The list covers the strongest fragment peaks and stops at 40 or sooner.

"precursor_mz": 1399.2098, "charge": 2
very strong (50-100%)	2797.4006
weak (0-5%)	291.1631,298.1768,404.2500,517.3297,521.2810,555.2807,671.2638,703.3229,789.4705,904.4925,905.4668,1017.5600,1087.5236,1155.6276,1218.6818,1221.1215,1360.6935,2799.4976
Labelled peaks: 291.1631 (y3) | 404.2500 (y4) | 517.3297 (y5) | 1017.5600 (y10) | 703.3229 (b8) | 2797.4006 (parent)
Peptide matches: {"ATVSGTADSSTIEATTSSIIDGTNLLSGK": "uncertain, 60%"}

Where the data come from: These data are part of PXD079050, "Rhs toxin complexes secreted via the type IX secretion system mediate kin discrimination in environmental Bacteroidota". The sample originates from Chryseobacterium nematophagum. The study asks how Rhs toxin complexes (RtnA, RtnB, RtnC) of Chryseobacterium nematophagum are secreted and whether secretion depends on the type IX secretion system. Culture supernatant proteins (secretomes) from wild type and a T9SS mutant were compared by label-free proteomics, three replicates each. Protease: trypsin. The instrument was timsTOF HT.